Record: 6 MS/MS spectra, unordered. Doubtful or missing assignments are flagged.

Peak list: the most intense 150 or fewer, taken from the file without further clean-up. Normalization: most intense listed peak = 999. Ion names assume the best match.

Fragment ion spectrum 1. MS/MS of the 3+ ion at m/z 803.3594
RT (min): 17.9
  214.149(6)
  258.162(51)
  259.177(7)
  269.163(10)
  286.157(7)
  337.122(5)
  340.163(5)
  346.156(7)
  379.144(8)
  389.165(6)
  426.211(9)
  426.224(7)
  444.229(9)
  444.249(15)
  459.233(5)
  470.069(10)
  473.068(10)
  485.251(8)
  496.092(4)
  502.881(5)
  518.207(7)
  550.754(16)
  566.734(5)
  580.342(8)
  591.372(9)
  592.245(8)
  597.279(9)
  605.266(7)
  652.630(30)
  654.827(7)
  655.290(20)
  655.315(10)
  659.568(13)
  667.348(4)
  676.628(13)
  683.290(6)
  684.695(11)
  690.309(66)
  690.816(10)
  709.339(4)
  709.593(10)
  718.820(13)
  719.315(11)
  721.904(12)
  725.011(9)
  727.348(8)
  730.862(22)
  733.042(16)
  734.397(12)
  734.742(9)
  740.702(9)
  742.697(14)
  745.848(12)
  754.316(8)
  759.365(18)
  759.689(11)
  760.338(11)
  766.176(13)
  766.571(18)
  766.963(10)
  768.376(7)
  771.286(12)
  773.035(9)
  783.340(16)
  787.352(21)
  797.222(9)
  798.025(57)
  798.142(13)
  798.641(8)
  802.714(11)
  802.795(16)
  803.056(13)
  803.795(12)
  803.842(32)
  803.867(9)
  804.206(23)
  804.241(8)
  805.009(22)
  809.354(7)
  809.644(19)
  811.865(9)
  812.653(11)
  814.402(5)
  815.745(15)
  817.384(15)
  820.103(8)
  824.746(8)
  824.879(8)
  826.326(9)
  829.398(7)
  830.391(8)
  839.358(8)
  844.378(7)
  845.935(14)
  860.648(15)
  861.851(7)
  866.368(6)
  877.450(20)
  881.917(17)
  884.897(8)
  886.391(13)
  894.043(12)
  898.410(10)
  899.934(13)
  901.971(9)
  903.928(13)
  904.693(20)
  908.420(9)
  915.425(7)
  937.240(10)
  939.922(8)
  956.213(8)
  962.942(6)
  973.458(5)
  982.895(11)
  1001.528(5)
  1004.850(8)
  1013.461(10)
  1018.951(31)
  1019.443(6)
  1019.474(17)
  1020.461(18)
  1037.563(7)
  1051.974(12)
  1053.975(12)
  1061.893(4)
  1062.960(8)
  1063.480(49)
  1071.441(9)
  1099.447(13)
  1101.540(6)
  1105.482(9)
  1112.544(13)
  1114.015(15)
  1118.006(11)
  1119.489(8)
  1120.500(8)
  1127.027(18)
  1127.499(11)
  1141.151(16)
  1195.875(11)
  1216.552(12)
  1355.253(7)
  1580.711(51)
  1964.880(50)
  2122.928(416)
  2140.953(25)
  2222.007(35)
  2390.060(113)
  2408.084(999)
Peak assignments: [(258.162, "a2"), (269.163, "y2"), (286.157, "b2"), (444.229, "b4"), (550.754, "y11++"), (597.279, "b11++"), (690.309, "b13++"), (690.816, "b13++ iso1"), (709.339, "y6-H2O"), (718.820, "b14++"), (727.348, "y6"), (898.410, "b8"), (915.425, "y8"), (939.922, "b19-H2O++"), (1118.006, "b22-H2O++"), (2122.928, "y21"), (2222.007, "y22"), (2408.084, "prec")]
Potential peptides:
1. WVSASETHSHADAGGSTSQENLH (prob. 50%)
2. none of these (prob. 50%)

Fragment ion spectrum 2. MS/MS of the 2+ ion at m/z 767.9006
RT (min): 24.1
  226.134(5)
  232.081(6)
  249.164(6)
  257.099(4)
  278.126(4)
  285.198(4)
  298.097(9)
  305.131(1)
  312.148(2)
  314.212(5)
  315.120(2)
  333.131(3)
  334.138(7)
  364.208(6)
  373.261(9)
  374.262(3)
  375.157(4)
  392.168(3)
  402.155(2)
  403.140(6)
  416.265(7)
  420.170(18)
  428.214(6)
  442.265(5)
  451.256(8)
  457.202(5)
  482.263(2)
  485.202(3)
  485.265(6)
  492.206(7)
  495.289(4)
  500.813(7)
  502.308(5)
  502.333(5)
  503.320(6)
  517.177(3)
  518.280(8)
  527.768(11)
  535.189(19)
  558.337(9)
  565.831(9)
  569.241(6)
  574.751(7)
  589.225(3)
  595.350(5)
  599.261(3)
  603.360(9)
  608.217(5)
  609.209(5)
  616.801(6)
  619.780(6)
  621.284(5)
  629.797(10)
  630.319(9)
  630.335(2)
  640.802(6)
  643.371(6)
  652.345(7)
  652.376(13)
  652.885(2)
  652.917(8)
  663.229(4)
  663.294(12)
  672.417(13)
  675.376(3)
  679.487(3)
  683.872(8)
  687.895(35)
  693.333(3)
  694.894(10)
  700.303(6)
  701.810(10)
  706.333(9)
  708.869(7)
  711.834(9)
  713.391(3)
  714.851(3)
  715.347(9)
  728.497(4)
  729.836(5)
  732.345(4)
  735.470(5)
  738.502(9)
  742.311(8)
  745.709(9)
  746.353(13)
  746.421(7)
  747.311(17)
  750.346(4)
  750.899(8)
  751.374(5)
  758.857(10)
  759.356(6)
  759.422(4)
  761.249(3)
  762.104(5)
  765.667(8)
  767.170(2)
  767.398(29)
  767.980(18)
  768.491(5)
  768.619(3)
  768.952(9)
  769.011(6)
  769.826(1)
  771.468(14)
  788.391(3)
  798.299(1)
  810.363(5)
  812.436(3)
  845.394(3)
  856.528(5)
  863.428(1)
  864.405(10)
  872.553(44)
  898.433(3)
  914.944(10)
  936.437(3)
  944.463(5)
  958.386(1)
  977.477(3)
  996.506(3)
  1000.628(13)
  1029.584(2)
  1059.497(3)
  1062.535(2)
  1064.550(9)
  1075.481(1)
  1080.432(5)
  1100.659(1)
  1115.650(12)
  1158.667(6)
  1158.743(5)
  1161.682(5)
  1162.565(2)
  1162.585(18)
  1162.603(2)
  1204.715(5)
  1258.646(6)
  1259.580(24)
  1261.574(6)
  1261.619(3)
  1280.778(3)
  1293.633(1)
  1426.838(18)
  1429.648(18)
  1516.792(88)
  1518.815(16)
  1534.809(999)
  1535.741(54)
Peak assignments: [(232.081, "b2"), (305.131, "a3"), (315.120, "b3-H2O"), (333.131, "b3"), (373.261, "y3"), (374.262, "y3 iso1"), (402.155, "b4-H2O"), (500.813, "y9++"), (502.308, "y4"), (517.177, "b5-H2O"), (535.189, "b5"), (558.337, "y10++"), (643.371, "y12-H2O++"), (652.376, "y12++"), (663.294, "b6"), (672.417, "y6"), (687.895, "y13++"), (747.311, "b7-NH3"), (771.468, "y7"), (845.394, "b8-H2O"), (1000.628, "y9"), (1115.650, "y10"), (1162.565, "b11"), (1261.619, "b12"), (1534.809, "prec")]
Potential peptides:
1. C(+57.02)ATSDKTVAVEVVR (prob. 90%)
Formula: C63H111N19O23S | Error: +3.0 ppm | Explained intensity: 56%

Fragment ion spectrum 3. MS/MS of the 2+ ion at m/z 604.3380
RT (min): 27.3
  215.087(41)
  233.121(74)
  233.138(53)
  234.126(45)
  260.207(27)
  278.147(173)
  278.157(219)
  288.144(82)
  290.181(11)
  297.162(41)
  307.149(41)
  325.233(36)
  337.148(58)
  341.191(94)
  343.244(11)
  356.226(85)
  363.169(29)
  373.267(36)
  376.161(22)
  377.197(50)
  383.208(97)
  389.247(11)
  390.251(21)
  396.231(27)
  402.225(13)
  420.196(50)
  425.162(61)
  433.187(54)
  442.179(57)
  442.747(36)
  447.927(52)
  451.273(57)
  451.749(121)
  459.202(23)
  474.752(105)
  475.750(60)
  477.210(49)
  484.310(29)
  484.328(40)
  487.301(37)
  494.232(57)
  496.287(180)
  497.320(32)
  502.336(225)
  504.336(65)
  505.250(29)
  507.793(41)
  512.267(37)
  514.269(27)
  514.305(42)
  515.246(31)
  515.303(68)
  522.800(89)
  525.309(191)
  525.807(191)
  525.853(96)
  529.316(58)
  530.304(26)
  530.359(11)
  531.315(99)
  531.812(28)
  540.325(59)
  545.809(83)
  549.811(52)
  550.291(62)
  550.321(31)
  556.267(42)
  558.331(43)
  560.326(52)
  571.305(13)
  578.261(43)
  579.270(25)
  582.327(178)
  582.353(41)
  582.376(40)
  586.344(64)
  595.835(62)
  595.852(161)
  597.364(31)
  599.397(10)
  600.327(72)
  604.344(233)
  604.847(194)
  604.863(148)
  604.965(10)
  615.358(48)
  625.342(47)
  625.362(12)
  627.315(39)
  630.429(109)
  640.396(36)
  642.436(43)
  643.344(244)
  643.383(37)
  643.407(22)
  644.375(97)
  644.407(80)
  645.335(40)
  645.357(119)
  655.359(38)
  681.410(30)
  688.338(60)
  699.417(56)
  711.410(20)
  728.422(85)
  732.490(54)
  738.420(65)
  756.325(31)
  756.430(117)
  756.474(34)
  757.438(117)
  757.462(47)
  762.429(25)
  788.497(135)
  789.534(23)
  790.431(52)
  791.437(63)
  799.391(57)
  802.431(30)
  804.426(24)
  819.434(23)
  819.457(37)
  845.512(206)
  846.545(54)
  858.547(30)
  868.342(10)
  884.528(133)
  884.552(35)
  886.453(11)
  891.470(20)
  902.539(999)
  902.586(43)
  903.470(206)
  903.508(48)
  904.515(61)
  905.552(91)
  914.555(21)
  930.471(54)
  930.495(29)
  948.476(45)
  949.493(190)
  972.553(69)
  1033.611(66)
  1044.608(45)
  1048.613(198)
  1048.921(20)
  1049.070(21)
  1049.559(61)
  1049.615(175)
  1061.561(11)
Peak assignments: [(278.147, "a2"), (363.169, "b3"), (389.247, "y3"), (420.196, "b4"), (459.202, "b5-H2O"), (474.752, "b9++"), (477.210, "b5"), (484.310, "y4-H2O"), (502.336, "y4"), (525.309, "y10++"), (525.807, "y10++ iso1"), (578.261, "b6"), (595.835, "prec-NH3++"), (604.344, "prec++"), (604.847, "prec++ iso1"), (630.429, "y5"), (688.338, "b7-H2O"), (788.497, "y7"), (802.431, "b8-NH3"), (819.434, "b8"), (845.512, "y8"), (884.528, "y9-H2O"), (902.539, "y9"), (930.471, "b9-H2O"), (948.476, "b9"), (1061.561, "b10")]
Potential peptides:
1. (+57.02)-TFGGGTKLEIK (prob. 85%)
2. none of these (prob. 15%)
Formula: C54H90N14O17 | Error: +0.5 ppm | Explained intensity: 32%

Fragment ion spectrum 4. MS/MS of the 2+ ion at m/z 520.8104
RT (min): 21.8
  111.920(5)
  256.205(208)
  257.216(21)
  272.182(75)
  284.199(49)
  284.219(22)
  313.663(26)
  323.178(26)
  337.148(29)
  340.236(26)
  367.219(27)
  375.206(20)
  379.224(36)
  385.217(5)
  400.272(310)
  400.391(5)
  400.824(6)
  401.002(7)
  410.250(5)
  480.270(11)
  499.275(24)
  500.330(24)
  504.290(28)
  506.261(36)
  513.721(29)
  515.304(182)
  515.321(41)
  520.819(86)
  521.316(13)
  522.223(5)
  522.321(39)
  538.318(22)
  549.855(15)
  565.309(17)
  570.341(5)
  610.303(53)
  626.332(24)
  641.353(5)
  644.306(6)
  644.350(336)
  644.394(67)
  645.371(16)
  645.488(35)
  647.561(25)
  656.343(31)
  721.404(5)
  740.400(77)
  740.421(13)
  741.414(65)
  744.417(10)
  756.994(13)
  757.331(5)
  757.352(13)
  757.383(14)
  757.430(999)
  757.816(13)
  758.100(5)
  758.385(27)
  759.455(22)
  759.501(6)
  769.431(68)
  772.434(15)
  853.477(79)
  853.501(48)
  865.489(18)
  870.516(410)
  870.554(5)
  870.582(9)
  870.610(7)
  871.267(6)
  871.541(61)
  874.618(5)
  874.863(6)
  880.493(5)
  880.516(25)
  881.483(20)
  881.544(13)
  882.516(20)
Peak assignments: [(256.205, "a2"), (284.199, "b2"), (379.224, "y6++"), (400.272, "y3"), (515.304, "y4"), (520.819, "prec++"), (521.316, "prec++ iso1"), (626.332, "y5-H2O"), (641.353, "b5"), (644.350, "y5"), (740.400, "y6-NH3"), (757.430, "y6"), (853.477, "y7-NH3"), (870.516, "y7")]
Potential peptides:
1. (+57.02)-LLIEDKPR (prob. 80%)
2. none of these (prob. 20%)

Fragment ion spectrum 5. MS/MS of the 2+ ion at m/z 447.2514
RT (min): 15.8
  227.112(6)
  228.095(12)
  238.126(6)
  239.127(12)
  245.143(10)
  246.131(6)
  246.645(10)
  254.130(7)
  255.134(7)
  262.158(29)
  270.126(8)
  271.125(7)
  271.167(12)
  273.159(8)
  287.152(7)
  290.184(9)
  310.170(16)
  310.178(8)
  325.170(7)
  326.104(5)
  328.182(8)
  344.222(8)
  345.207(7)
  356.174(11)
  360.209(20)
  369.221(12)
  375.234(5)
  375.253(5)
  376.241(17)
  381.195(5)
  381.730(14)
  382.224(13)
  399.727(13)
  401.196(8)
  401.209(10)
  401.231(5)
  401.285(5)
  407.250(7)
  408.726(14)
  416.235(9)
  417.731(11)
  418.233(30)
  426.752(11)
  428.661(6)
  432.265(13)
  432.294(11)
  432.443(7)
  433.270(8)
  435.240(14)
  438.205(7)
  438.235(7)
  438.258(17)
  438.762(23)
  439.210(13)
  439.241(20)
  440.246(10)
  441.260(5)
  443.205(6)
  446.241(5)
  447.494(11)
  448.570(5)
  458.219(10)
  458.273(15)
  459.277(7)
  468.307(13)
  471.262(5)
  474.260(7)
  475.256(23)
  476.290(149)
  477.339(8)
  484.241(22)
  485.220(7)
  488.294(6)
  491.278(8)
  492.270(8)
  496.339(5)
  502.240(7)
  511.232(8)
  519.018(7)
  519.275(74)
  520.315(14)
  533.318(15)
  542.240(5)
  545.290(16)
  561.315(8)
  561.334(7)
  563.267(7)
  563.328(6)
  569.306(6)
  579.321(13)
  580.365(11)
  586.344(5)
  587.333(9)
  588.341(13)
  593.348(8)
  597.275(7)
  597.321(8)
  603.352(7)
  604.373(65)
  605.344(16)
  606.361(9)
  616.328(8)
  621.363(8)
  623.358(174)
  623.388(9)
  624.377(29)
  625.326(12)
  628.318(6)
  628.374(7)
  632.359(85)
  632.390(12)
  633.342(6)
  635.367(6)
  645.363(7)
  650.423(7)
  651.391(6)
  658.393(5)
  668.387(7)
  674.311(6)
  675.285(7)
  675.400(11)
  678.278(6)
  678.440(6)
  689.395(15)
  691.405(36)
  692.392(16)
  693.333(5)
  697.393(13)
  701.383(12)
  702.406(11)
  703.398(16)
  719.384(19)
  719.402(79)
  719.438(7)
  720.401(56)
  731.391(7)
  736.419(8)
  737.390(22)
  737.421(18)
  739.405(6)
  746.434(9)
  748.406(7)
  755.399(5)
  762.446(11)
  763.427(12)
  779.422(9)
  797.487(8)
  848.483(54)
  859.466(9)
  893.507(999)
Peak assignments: [(254.130, "b2-NH3"), (262.158, "y2"), (375.234, "y3"), (401.196, "b3-NH3"), (438.258, "prec-H2O++"), (458.273, "y4-H2O"), (459.277, "y4-H2O iso1"), (476.290, "y4"), (491.278, "a4"), (502.240, "b4-NH3"), (519.275, "b4"), (605.344, "y5-H2O"), (623.358, "y5"), (632.359, "b5"), (701.383, "b6-H2O"), (719.384, "b6"), (762.446, "y6-NH3"), (893.507, "prec")]
Potential peptides:
1. (+57.02)-GRFTISR (prob. 55%)
2. (+57.02)-GRFTLSR (prob. 5%)
3. none of these (prob. 40%)
Leucine and isoleucine cannot be told apart here.

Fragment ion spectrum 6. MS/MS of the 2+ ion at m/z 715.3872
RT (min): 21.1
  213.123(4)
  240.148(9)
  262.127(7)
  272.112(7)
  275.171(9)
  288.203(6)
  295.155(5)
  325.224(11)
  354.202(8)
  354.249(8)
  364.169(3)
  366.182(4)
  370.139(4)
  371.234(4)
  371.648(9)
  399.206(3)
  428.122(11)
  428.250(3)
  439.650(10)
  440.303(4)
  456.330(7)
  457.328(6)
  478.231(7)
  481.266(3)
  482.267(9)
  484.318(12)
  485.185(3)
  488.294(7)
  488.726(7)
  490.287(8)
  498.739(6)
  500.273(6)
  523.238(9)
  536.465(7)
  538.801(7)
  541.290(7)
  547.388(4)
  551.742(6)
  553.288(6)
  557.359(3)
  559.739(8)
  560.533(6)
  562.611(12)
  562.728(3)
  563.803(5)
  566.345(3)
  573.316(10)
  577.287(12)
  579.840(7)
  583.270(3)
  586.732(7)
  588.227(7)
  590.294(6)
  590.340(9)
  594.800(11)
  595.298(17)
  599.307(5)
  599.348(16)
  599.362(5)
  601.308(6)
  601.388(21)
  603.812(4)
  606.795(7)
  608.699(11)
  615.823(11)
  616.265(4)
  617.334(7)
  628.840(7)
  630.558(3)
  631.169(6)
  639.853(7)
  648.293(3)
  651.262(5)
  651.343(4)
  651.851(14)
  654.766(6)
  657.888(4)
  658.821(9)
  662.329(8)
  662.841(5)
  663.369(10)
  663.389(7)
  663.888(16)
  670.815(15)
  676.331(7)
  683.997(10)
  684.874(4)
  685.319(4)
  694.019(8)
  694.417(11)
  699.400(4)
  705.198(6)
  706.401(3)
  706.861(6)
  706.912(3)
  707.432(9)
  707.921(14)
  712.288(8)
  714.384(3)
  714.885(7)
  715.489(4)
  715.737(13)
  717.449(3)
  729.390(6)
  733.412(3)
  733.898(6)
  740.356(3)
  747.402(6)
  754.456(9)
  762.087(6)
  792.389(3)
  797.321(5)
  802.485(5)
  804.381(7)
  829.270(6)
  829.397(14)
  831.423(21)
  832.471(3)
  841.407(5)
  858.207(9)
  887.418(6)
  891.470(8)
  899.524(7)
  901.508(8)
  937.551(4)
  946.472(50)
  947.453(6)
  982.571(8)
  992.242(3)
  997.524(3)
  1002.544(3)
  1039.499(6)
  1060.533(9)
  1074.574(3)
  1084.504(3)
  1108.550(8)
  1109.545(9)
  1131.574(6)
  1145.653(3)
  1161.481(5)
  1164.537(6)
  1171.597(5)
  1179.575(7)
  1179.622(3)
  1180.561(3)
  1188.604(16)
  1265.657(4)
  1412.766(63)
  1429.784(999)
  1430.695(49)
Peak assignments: [(288.203, "y2"), (354.202, "b3-NH3"), (371.234, "b3"), (484.318, "b4"), (594.800, "y9++"), (599.348, "b5"), (601.388, "y4"), (651.343, "y10++"), (699.400, "y5-NH3"), (706.401, "prec-H2O++"), (829.397, "b7"), (831.423, "y6"), (946.472, "y7"), (1188.604, "y9"), (1429.784, "prec")]
Potential peptides:
1. KLEIDDDQK(+57.02)LR (prob. 35%)
2. none of these (prob. 65%)

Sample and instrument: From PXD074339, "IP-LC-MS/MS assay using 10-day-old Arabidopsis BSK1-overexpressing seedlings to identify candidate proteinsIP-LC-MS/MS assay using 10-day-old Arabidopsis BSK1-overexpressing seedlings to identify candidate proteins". This one is from Arabidopsis thaliana. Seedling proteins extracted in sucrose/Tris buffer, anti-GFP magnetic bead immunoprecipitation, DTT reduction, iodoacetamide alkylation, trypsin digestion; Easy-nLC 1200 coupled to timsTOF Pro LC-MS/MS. Sample details: material: seedlings; time: 10 days; extract: anti-GFP immunoprecipitation. The proteins were cleaved with trypsin. Instrument and fragmentation method: timsTOF Pro, CID.